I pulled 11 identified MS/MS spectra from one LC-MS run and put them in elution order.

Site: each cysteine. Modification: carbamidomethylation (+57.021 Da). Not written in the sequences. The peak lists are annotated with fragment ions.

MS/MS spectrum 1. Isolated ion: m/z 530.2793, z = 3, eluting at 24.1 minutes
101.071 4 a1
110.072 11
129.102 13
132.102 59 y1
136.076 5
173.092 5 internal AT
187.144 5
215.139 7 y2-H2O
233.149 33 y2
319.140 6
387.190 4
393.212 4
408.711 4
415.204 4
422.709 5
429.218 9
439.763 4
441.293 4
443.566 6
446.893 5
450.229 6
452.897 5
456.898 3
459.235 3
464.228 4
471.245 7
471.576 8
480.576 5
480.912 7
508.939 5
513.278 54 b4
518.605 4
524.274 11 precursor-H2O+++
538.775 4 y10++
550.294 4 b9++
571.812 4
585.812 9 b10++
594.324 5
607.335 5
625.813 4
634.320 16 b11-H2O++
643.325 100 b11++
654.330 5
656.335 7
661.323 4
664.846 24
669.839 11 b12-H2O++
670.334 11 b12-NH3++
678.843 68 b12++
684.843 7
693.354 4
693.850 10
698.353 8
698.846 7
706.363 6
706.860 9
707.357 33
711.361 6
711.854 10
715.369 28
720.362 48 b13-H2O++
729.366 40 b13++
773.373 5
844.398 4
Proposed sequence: QIRDARKACADATL (prob. 90%)
Protein's organism: Homo sapiens

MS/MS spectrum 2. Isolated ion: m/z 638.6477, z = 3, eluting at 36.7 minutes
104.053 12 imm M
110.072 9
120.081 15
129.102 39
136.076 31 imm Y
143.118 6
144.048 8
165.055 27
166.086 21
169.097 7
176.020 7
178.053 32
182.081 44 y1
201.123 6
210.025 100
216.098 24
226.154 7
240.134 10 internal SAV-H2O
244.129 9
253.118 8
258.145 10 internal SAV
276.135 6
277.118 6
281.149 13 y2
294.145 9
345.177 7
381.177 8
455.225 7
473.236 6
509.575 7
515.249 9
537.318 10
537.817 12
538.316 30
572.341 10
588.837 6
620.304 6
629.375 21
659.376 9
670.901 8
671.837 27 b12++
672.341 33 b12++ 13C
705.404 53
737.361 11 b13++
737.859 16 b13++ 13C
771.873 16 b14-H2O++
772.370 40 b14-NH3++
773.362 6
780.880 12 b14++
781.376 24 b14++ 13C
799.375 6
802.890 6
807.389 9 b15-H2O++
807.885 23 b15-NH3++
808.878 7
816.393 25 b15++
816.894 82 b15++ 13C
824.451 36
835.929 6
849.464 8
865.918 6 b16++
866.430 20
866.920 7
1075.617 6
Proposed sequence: KRAKALDQSDNDMSAVY isolated at M+2 (prob. 90%)
Protein's organism: Homo sapiens

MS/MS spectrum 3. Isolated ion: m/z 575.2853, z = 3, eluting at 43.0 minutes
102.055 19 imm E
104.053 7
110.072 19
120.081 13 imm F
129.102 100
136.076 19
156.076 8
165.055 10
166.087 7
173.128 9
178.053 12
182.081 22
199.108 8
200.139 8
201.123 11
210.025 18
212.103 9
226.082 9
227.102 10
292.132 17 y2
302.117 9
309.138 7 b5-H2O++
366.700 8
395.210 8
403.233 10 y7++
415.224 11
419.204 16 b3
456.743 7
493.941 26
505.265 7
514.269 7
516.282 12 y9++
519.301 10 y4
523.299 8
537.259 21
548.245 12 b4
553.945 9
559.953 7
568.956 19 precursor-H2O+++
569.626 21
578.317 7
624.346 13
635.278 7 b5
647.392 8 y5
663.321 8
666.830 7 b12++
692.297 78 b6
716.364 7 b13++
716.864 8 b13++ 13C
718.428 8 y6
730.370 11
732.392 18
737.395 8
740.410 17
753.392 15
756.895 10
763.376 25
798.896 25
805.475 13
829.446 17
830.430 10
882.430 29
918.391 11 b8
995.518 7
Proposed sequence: RFDESGPESAKKVCL isolated at M+1 (prob. 99%)
Protein's organism: Homo sapiens

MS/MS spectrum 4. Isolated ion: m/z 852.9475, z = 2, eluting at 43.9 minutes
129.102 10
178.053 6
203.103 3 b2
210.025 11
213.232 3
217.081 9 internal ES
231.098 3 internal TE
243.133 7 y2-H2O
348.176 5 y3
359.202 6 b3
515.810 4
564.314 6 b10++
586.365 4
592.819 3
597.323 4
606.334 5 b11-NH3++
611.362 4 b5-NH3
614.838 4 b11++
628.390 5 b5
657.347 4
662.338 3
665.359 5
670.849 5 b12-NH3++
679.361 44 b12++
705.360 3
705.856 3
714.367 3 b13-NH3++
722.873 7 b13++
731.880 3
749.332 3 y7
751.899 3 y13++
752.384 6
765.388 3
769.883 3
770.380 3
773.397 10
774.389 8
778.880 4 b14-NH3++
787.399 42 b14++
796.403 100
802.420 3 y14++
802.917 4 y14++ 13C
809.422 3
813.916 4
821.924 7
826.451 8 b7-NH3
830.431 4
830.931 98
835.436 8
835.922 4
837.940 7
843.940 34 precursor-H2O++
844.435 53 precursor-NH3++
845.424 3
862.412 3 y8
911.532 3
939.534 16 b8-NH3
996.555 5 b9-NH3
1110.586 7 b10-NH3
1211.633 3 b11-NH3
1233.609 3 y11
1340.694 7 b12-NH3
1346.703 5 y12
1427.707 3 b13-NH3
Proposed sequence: TTRIRSQIGNTESEL (prob. 99%)
Protein's organism: Homo sapiens

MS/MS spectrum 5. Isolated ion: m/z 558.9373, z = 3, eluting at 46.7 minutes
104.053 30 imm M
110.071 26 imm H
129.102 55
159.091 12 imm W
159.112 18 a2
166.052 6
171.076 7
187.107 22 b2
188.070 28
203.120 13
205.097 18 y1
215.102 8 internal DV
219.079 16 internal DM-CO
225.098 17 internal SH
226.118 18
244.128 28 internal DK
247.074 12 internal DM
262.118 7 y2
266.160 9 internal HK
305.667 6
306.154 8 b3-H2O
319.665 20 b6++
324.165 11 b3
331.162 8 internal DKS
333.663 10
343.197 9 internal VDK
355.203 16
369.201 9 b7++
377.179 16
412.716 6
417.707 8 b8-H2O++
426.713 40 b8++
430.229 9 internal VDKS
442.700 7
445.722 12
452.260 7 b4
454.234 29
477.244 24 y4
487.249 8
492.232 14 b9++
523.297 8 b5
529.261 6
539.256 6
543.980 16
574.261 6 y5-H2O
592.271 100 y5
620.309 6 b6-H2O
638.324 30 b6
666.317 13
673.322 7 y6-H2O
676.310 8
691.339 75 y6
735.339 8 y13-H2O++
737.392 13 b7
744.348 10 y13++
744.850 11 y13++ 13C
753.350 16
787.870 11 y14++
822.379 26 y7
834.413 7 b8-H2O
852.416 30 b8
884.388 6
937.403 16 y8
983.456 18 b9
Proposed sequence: VSHKADVDMVDKSGW isolated at M+1 (prob. 99%)
Protein's organism: Homo sapiens

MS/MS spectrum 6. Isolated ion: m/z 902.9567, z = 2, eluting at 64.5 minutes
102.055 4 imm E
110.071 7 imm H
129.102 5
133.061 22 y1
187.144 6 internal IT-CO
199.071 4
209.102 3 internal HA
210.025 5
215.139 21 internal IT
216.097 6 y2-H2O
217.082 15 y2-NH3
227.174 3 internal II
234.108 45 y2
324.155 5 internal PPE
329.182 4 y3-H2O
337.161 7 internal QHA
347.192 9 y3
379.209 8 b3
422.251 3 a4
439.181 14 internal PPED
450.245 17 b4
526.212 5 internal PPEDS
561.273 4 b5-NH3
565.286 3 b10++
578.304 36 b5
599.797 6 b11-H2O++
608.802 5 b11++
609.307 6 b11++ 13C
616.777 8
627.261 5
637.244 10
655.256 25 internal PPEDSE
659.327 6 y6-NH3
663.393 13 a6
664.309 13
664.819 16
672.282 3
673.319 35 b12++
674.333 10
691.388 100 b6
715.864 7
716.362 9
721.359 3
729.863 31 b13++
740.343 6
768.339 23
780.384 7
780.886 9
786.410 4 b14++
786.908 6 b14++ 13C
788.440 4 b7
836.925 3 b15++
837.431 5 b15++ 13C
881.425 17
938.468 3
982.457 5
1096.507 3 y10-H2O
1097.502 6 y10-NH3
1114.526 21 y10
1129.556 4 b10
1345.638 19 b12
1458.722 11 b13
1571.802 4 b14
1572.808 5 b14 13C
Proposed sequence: IQHAQIPPEDSEIITN (prob. 99%)
Protein's organism: Homo sapiens

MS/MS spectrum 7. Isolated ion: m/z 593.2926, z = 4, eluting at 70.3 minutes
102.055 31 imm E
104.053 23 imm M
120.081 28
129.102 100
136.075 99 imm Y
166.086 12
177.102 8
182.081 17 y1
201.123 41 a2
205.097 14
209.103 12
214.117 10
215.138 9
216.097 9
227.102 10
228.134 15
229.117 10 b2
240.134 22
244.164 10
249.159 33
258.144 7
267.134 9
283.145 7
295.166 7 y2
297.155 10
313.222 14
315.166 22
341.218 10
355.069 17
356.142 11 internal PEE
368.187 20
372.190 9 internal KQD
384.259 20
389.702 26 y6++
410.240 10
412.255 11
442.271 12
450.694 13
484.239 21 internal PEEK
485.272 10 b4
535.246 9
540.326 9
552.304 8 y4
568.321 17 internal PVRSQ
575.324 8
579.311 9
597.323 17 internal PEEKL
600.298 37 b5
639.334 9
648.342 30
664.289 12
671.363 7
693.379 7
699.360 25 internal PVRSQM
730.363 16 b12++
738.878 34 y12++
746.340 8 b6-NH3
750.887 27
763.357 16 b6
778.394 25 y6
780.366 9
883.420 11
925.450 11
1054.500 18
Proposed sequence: DLKQDYEPVRSQMPEEKLY isolated at M+2 (prob. 99%)
Protein's organism: Homo sapiens

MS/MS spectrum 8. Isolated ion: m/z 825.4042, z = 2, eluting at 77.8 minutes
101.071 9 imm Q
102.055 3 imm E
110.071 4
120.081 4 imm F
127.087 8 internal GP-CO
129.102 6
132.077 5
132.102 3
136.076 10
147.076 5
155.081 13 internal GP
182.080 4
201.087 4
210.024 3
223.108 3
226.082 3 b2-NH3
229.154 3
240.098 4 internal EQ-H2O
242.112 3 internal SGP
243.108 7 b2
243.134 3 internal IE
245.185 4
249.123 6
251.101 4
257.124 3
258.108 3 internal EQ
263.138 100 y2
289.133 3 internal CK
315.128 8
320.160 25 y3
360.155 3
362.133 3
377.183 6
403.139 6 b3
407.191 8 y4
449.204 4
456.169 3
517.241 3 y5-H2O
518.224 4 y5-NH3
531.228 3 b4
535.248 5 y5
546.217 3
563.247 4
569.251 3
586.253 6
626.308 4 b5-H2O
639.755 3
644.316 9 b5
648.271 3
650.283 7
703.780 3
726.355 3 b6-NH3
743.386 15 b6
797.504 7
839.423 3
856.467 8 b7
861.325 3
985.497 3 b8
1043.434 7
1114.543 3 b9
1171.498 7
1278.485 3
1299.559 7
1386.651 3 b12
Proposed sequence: NQCKLVIEEQSGPF isolated at M+1 (prob. 99%)
Protein's organism: Homo sapiens

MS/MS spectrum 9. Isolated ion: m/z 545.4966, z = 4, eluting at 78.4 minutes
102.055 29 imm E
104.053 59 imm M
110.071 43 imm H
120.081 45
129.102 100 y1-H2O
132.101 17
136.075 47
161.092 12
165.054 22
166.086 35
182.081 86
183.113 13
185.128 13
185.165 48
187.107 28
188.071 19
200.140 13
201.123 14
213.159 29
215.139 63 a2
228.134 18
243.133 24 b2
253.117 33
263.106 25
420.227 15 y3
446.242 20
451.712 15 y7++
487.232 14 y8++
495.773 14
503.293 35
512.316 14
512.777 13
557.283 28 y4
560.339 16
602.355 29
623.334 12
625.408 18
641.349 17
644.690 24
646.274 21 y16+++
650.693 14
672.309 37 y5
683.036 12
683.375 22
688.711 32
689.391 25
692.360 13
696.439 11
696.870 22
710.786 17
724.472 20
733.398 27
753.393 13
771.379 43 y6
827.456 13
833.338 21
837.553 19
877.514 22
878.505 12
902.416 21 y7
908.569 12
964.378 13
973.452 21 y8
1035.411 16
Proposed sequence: IEMETREDAMAMVDHCLK (prob. 90%)
Protein's organism: Homo sapiens

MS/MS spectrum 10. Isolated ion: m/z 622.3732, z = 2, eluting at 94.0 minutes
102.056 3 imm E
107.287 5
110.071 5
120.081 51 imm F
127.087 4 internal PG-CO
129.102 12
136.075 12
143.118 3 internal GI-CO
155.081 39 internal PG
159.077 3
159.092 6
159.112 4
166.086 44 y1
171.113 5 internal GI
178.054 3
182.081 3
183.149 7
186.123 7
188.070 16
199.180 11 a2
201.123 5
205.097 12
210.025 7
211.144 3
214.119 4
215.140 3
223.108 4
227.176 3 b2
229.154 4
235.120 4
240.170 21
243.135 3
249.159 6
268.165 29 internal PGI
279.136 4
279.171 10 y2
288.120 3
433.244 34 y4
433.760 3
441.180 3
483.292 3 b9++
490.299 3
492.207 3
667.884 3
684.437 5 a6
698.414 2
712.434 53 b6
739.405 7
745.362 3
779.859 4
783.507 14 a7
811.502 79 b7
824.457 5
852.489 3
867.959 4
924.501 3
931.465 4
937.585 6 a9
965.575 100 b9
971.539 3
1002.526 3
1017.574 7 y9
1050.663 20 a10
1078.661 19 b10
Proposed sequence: IIIRSEVPGIF (prob. 99%)
Protein's organism: Homo sapiens

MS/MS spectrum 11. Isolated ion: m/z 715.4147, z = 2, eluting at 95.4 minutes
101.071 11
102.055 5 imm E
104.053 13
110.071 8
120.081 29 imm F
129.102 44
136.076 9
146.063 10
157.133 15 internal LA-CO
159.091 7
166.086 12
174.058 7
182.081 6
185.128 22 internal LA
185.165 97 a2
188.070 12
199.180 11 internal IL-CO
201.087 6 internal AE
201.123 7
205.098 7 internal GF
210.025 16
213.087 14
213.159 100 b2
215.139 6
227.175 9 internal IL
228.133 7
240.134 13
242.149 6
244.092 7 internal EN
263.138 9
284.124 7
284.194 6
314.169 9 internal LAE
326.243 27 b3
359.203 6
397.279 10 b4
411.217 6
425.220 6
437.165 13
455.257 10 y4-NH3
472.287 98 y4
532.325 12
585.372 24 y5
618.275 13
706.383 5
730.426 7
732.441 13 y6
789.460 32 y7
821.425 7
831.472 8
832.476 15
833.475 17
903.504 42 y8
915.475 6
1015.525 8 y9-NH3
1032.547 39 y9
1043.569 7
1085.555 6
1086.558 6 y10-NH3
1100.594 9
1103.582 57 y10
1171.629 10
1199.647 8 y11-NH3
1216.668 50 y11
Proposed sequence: VILAENGFLPSRL isolated at M+1 (prob. 99%)
Protein's organism: Homo sapiens

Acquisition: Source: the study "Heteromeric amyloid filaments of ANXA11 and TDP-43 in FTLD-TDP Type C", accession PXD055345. Sampled organism(s): Homo sapiens. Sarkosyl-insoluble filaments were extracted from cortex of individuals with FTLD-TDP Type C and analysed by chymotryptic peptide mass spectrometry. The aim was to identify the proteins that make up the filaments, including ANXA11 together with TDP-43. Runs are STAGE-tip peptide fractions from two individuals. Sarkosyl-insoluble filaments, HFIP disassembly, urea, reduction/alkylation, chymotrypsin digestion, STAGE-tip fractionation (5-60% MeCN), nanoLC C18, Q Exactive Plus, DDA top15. Experimental condition: material: prefrontal cortex, sarkosyl-insoluble filament extract; clinical group: FTLD-TDP type C; extract: sarkosyl-insoluble, chymotrypsin digest; fraction: 2. Digestion was done with chymotrypsin. Recorded with HCD fragmentation (instrument: Q Exactive Plus).